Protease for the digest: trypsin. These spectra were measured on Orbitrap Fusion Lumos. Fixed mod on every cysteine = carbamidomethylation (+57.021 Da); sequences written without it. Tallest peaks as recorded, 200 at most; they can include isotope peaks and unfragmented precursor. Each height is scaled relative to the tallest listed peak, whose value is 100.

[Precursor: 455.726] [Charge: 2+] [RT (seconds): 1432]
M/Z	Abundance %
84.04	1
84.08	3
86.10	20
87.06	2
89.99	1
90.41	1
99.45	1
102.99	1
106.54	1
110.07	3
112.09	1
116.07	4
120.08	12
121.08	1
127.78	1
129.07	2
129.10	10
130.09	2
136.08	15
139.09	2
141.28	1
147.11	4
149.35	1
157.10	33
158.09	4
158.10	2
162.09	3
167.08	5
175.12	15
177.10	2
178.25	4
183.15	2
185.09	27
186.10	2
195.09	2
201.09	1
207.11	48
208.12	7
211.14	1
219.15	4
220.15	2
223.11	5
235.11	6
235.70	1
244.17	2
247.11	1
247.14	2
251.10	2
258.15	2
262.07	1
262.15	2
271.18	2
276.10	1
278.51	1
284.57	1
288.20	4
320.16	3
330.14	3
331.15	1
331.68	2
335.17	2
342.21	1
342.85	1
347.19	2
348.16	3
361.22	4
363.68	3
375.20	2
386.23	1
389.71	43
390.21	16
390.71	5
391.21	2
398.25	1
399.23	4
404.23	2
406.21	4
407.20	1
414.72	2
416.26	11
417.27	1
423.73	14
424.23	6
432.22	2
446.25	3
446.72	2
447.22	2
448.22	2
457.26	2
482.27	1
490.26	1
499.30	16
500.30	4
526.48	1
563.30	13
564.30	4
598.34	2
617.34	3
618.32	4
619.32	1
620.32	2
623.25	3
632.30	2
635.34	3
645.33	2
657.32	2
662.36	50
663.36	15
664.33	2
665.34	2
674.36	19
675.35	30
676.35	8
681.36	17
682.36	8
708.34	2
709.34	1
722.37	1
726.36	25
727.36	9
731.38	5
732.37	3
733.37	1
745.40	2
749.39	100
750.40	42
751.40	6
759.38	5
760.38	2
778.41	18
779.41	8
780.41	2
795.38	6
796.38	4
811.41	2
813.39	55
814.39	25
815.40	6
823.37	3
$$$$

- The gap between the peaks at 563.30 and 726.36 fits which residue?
  gap=163.06; residue=tyrosine (Y); residue mass=163.06

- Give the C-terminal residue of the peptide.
  It is arginine (R).

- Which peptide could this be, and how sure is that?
  PSYM[Oxidation]QLR
Confidence: 0.99

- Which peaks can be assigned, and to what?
  749.39 is y6-CH4SO | 813.39 is y6 | 662.36 is y5-CH4SO | 750.40 is y6-CH4SO M+1 | 157.10 is a2 | 185.09 is b2 | 814.39 is y6 M+1 | 726.36 is y5 | 86.10 is Imm-L/I | 499.30 is y4-CH4SO | 136.08 is Imm-Y | 663.36 is y5-CH4SO M+1 | 175.12 is y1 | 423.73 is precursor-CH4SO²⁺ | 563.30 is y4 | 416.26 is y3 | 727.36 is y5 M+1 | 751.40 is y6-CH4SO M+2 | 795.38 is y6-H2O | 815.40 is y6 M+2 | 424.23 is precursor-CH4SO²⁺ M+1 | 167.08 is b2-H2O | 288.20 is y2 | 564.30 is y4 M+1 | 399.23 is y3-NH3 | 158.09 is y1-NH3 | 796.38 is y6-H2O M+1 | 500.30 is y4-CH4SO M+1 | 363.68 is y5²⁺ | 330.14 is b3-H2O | 348.16 is b3 | 320.16 is a3 | 623.25 is b5 | 186.10 is b2 M+1 | 331.68 is y5-CH4SO²⁺ | 446.72 is precursor-H2O²⁺ | 447.22 is precursor-H2O²⁺ M+1 | 271.18 is y2-NH3 | 158.10 is a2 M+1 | 375.20 is y6-CH4SO²⁺ | 417.27 is y3 M+1 | 398.25 is y3-H2O | 331.15 is b3-H2O M+1 | 407.20 is y6²⁺ | 84.04 is Imm-Q-NH3 | 112.09 is Imm-R-NH3

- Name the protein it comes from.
  TonB-dependent receptor (CTM50_06035, A0A2D3NB87), residues 535 to 541 (not unique: other genes encoding it, 7).